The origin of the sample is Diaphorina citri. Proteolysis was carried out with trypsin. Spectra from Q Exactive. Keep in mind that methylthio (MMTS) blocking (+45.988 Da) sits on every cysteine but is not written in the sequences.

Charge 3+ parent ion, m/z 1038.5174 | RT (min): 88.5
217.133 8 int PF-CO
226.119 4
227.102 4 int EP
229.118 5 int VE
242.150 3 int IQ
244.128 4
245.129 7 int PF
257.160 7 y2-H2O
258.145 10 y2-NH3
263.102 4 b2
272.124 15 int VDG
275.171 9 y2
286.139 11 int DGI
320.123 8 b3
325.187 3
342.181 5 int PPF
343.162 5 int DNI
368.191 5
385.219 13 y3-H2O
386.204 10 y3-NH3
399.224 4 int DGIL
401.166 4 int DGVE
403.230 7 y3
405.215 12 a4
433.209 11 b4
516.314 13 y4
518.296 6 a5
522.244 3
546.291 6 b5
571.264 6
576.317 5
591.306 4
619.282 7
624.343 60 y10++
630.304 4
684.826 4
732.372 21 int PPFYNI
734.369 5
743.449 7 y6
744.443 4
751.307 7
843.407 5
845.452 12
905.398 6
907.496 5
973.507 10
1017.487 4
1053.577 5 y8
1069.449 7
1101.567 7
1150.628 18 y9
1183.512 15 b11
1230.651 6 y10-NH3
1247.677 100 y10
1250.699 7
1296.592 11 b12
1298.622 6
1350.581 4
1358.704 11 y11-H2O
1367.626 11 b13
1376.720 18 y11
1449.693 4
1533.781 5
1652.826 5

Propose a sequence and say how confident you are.
FDGILGMGYDNIAVDGVEPPFYNIIQQK (confident, 99%)